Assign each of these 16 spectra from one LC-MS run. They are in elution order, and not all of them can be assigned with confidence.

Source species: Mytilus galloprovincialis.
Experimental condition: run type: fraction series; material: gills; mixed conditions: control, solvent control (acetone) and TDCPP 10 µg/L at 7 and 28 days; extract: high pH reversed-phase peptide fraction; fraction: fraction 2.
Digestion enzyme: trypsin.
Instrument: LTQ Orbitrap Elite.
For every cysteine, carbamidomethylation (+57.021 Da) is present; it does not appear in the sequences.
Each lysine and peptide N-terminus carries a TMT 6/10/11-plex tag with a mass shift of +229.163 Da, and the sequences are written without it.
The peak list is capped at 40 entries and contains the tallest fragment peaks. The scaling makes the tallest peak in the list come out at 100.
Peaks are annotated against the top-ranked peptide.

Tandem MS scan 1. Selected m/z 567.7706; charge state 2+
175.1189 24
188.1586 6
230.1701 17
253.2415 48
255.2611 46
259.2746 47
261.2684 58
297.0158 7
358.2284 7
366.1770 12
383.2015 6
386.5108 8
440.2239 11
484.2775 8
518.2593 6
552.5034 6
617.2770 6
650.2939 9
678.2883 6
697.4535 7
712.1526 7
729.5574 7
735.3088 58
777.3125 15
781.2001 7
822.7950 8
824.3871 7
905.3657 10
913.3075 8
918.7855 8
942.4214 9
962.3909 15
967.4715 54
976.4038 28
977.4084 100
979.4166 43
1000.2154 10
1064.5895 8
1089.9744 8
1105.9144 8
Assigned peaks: y1 +R 175.1189, y5 617.2770, y6 +C 777.3125, b1 +Q 358.2284, b2 +C 518.2593, b3 +C 678.2883, b4 +G 735.3088, y3-NH3 383.2015, y4-NH3 440.2239, a3 650.2939, intact tag 230.1701
Peptide call: QCCGPQR - likely
Observed mass: 1133.527 Da

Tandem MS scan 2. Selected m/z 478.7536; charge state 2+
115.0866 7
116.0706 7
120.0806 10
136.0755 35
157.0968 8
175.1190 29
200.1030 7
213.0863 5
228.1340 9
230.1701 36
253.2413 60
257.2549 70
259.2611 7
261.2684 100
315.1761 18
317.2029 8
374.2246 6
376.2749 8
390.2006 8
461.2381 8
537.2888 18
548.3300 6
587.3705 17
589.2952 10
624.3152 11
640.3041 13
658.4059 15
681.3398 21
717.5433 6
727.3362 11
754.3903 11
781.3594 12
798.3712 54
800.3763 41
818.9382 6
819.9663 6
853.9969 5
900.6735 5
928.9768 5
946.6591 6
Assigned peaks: y1 +R 175.1190, y6 640.3041, b1 +S 317.2029, b2 +G 374.2246, b3 +Y 537.2888, b4 +S 624.3152, b5 +G 681.3398, y3-H2O 315.1761, Y immonium 136.0755, intact tag 230.1701
Peptide call: SGYSGTR - likely
Observed mass: 955.493 Da

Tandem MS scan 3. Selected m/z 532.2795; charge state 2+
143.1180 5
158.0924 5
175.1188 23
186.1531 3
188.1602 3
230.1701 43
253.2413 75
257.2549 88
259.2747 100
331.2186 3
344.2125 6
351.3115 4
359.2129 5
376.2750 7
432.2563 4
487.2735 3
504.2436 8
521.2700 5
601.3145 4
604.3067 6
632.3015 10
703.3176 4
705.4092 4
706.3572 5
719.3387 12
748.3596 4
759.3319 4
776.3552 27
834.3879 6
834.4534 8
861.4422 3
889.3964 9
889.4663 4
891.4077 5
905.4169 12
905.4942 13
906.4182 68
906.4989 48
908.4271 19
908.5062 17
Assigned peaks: y1 +R 175.1188, y4 +SGI 432.2563, b1 +N 344.2125, b2 +C 504.2436, b3 +Q 632.3015, b4 +S 719.3387, b5 +G 776.3552, y1-NH3 158.0924, y6-NH3 703.3176, b5-NH3 759.3319, a3 604.3067, a5 748.3596, intact tag 230.1701
Peptide call: NCQSGIR - probable
Molecular formula: C39[13C]4H75N14[15N]O14S | Theoretical neutral mass: 1062.5443 Da | Intensity explained: 23% | Cleavages seen: 6 of 6 | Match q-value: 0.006 | Observed mass: 1062.544 Da

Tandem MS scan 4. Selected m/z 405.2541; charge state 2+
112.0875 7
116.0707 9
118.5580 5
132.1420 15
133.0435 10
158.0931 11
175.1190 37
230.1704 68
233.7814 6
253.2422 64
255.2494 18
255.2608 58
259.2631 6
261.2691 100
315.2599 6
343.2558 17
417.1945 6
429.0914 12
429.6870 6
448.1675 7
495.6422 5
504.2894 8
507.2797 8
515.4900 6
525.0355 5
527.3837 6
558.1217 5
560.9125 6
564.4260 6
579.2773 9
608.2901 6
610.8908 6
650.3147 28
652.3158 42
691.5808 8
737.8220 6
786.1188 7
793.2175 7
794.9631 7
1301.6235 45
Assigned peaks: no ion series assigned
Peptide call: not identified
Observed mass: 808.494 Da

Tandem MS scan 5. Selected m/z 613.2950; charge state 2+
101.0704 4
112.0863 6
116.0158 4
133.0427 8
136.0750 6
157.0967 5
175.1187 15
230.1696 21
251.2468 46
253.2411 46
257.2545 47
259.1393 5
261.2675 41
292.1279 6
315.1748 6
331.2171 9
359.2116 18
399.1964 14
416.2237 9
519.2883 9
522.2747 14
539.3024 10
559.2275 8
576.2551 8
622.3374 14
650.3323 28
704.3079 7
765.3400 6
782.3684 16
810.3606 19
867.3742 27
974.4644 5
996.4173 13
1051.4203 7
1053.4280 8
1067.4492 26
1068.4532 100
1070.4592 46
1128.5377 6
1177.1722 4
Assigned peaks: y1 +R 175.1187, y4 +PSG 416.2237, y5 +C 576.2551, y6 +Q 704.3079, y7 +Y 867.3742, b1 +E 359.2116, b2 +Y 522.2747, b3 +Q 650.3323, b4 +C 810.3606, y4-NH3 399.1964, y5-NH3 559.2275, a1 331.2171, a3 622.3374, a4 782.3684, Q immonium 101.0704, R-NH3 immonium 112.0863, C(cam) immonium 133.0427, Y immonium 136.0750, intact tag 230.1696
Peptide call: EYQCPSGR - probable
Molecular formula: C48[13C]4H81N14[15N]O17S | Theoretical neutral mass: 1224.5760 Da | Intensity explained: 36% | Cleavages seen: 5 of 7 | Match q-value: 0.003 | Observed mass: 1224.575 Da

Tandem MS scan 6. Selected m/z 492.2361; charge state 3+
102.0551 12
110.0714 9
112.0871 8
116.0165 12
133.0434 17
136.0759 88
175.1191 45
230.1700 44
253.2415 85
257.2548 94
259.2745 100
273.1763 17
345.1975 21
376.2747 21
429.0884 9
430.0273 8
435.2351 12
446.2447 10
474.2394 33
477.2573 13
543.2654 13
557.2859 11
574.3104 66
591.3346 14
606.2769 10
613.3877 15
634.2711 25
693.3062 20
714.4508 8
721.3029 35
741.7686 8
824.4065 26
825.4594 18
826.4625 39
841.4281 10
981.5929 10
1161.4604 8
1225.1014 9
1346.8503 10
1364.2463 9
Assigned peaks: y1 +R 175.1191, y4 +PYR 591.3346, y6 +SY 841.4281, b1 +D 345.1975, b2 +E 474.2394, b3 +C 634.2711, b4 +S 721.3029, y3-NH3 477.2573, y4-NH3 574.3104, y6-NH3 824.4065, a2 446.2447, a3 606.2769, a4 693.3062, E immonium 102.0551, R-NH3 immonium 112.0871, C(cam) immonium 133.0434, Y immonium 136.0759, intact tag 230.1700
Peptide call: DECSYPYRR - probable
Molecular formula: C60[13C]4H96N17[15N]O20S | Theoretical neutral mass: 1473.6874 Da | Intensity explained: 49% | Cleavages seen: 6 of 8 | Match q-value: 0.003 | Observed mass: 1473.686 Da

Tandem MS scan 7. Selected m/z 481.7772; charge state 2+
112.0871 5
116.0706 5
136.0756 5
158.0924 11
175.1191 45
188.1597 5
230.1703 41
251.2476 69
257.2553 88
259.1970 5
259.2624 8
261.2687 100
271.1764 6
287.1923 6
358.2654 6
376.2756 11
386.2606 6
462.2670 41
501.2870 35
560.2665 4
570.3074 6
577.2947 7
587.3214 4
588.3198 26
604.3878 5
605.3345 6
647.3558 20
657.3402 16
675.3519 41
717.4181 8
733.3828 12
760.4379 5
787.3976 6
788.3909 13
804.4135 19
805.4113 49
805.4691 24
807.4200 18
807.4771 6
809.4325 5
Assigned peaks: y1 +R 175.1191, y4 +SSL 462.2670, y5 +D 577.2947, b1 +G 287.1923, b2 +V 386.2606, b3 +D 501.2870, b4 +S 588.3198, b5 +S 675.3519, y1-NH3 158.0924, y2-NH3 271.1764, y5-NH3 560.2665, b4-H2O 570.3074, b5-H2O 657.3402, a1 259.1970, a2 358.2654, a5 647.3558, R-NH3 immonium 112.0871, intact tag 230.1703
Peptide call: GVDSSLR - probable
Molecular formula: C37[13C]4H72N11[15N]O14 | Theoretical neutral mass: 961.5395 Da | Intensity explained: 41% | Cleavages seen: 6 of 6 | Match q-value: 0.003 | Observed mass: 961.540 Da

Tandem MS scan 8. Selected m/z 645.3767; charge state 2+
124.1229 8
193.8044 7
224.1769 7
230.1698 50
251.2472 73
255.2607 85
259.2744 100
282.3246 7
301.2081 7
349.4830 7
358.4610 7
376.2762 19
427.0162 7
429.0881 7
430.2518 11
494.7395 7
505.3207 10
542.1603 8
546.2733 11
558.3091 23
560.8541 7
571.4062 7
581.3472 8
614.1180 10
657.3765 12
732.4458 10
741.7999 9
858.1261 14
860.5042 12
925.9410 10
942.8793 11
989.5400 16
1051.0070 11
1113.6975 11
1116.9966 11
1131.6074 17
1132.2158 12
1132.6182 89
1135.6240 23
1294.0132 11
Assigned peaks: y1 +K 376.2762, y2 +E 505.3207, y4 +VQ 732.4458, y5 +Q 860.5042, y6 +E 989.5400, b1 +A 301.2081, b2 +E 430.2518, b3 +Q 558.3091, b4 +V 657.3765, intact tag 230.1698
Peptide call: AEQVQEK - probable
Molecular formula: C50[13C]8H98N12[15N]2O18 | Theoretical neutral mass: 1288.7393 Da | Intensity explained: 22% | Cleavages seen: 6 of 6 | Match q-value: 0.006 | Observed mass: 1288.739 Da

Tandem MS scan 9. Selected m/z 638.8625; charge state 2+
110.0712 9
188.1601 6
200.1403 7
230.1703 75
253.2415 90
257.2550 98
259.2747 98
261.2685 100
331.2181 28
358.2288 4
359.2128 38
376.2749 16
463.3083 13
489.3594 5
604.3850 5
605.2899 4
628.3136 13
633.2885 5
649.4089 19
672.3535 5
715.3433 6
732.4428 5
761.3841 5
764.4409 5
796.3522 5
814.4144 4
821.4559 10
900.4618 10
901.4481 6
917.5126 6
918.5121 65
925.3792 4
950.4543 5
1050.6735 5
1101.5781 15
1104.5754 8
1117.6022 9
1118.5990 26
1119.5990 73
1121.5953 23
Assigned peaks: y1 +K 376.2749, y2 +S 463.3083, y4 +SV 649.4089, y5 +D 764.4409, y6 +G 821.4559, y7 +P 918.5121, b1 +E 359.2128, b4 +PGD 628.3136, b5 +S 715.3433, b6 +V 814.4144, b7 +S 901.4481, a1 331.2181, intact tag 230.1703
Peptide call: EPGDSVSK - confident
Molecular formula: C49[13C]8H95N11[15N]2O19 | Theoretical neutral mass: 1275.7076 Da | Intensity explained: 32% | Cleavages seen: 7 of 7 | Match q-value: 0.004 | Observed mass: 1275.710 Da

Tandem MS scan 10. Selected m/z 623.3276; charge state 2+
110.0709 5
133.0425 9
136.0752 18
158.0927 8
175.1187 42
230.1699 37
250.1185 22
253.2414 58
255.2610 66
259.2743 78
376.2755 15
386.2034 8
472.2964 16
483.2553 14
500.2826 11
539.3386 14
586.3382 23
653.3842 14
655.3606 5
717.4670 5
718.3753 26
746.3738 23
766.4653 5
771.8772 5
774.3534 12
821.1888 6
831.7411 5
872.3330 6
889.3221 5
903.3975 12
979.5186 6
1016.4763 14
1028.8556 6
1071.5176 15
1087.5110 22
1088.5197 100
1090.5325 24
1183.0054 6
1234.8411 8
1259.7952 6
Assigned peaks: y1 +R 175.1187, y4 +PLD 500.2826, y6 +NC 774.3534, y7 +E 903.3975, b2 +LE 472.2964, b3 +N 586.3382, b4 +C 746.3738, y1-NH3 158.0927, y3-NH3 386.2034, y4-NH3 483.2553, a4 718.3753, C(cam) immonium 133.0425, intact tag 230.1699
Peptide call: LENCPLDR - probable
Molecular formula: C49[13C]4H89N14[15N]O17S | Theoretical neutral mass: 1244.6386 Da | Intensity explained: 31% | Cleavages seen: 5 of 7 | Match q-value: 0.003 | Observed mass: 1244.641 Da

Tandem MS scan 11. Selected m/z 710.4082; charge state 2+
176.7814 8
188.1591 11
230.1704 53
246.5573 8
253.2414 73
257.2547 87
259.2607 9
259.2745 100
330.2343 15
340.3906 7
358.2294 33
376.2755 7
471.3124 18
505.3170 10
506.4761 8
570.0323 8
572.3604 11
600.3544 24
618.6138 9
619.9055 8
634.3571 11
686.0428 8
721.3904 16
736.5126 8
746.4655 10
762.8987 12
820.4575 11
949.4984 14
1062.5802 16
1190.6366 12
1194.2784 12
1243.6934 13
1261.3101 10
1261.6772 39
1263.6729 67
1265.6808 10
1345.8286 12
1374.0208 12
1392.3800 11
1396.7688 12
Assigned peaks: y1 +K 376.2755, y2 +E 505.3170, y3 +E 634.3571, y4 +S 721.3904, y5 +V 820.4575, y6 +E 949.4984, y7 +L 1062.5802, b1 +Q 358.2294, b2 +L 471.3124, b3 +E 600.3544, a1 330.2343, a3 572.3604, intact tag 230.1704
Peptide call: QLEVSEEK - confident
Molecular formula: C56[13C]8H108N12[15N]2O21 | Theoretical neutral mass: 1418.8023 Da | Intensity explained: 29% | Cleavages seen: 7 of 7 | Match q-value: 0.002 | Observed mass: 1418.802 Da

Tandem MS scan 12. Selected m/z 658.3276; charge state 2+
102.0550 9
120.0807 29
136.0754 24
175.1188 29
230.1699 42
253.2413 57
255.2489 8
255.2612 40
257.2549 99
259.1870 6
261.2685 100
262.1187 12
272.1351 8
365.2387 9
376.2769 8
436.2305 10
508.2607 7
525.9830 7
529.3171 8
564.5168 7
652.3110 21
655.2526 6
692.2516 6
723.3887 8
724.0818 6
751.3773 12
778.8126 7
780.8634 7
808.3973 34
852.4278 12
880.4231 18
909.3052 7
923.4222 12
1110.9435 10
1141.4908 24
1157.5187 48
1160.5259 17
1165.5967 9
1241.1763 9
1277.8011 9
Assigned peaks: y1 +R 175.1188, y3 +FN 436.2305, y7 808.3973, y8 +D 923.4222, b2 +YD 508.2607, b4 +GS 652.3110, b5 +V 751.3773, b6 +E 880.4231, y2-NH3 272.1351, a1 365.2387, a5 723.3887, a6 852.4278, E immonium 102.0550, F immonium 120.0807, Y immonium 136.0754, intact tag 230.1699
Peptide call: YDGSVEFNR - probable
Molecular formula: C55[13C]4H87N14[15N]O19 | Theoretical neutral mass: 1314.6407 Da | Intensity explained: 35% | Cleavages seen: 6 of 8 | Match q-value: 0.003 | Observed mass: 1314.641 Da

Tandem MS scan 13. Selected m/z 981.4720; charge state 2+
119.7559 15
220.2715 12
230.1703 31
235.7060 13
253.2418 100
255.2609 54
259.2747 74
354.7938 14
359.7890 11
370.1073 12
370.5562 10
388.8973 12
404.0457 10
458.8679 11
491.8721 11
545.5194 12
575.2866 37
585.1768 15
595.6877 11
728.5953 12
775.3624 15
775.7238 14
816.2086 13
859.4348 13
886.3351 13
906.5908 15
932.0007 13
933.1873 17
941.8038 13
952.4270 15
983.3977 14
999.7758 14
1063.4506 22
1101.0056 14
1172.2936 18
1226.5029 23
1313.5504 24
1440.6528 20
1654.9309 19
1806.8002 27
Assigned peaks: b3 +TED 575.2866, b5 +AE 775.3624, b7 +CQ 1063.4506, b8 +Y 1226.5029, b9 +S 1313.5504, intact tag 230.1703
Peptide call: TEDAECQYSICK - possible
Observed mass: 1960.929 Da

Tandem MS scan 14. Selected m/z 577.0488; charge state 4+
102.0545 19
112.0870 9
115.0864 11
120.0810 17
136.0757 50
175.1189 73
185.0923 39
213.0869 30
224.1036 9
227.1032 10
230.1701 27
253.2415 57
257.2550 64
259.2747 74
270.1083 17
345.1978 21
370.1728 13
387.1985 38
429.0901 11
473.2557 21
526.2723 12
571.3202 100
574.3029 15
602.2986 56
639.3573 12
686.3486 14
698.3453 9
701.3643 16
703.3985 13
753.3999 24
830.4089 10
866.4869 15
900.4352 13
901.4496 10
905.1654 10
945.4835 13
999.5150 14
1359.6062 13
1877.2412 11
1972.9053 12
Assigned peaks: y1 +R 175.1189, y3 +PD 387.1985, b1 +D 345.1978, b2 +Q 473.2557, b3 +E 602.2986, b4 +V 701.3643, b5 +E 830.4089, y3-NH3 370.1728, y4-NH3 526.2723, y5-NH3 639.3573, y6-NH3 753.3999, y7-NH3 866.4869, b15-H2O^2 999.5150, a3 574.3029, E immonium 102.0545, R-NH3 immonium 112.0870, Y immonium 136.0757, intact tag 230.1701
Peptide call: DQEVERGESYLNLRPDR - probable
Molecular formula: C94[13C]4H158N29[15N]O34 | Theoretical neutral mass: 2304.1661 Da | Intensity explained: 44% | Cleavages seen: 7 of 16 | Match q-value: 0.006 | Observed mass: 2304.166 Da

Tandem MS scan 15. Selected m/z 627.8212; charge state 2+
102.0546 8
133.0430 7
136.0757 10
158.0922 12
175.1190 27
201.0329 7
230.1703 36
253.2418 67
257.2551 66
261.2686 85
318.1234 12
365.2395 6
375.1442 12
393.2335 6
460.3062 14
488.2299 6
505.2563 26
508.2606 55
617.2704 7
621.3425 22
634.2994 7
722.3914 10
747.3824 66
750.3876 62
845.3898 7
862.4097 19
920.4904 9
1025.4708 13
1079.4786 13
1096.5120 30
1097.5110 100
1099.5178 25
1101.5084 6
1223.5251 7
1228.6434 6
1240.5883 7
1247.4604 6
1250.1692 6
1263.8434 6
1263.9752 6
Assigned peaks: y1 +R 175.1190, y4 +IGC 505.2563, y5 +E 634.2994, y6 +I 747.3824, y7 +D 862.4097, b1 +Y 393.2335, b2 +D 508.2606, b3 +I 621.3425, b4 +E 750.3876, b6 +IG 920.4904, y1-NH3 158.0922, y2-NH3 318.1234, y3-NH3 375.1442, y4-NH3 488.2299, y5-NH3 617.2704, y7-NH3 845.3898, a1 365.2395, a4 722.3914, E immonium 102.0546, C(cam) immonium 133.0430, Y immonium 136.0757, intact tag 230.1703
Peptide call: YDIEIGCR - confident
Molecular formula: C51[13C]4H88N13[15N]O17S | Theoretical neutral mass: 1253.6277 Da | Intensity explained: 48% | Cleavages seen: 6 of 7 | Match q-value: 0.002 | Observed mass: 1253.628 Da

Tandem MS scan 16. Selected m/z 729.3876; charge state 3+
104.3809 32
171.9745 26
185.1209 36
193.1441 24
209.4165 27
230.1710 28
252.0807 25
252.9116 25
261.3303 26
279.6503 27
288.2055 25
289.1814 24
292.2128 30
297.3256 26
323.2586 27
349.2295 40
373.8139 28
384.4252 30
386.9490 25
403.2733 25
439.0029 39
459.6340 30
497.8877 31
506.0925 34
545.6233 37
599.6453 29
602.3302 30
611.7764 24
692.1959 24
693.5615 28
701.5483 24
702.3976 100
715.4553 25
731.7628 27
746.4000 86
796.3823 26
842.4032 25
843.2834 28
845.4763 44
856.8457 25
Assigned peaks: y2 +LR 288.2055, y6 746.4000, y7 +V 845.4763, b5 702.3976, intact tag 230.1710
Peptide call: AVSSQPGGEEGLVTIDELR - possible
Observed mass: 2185.141 Da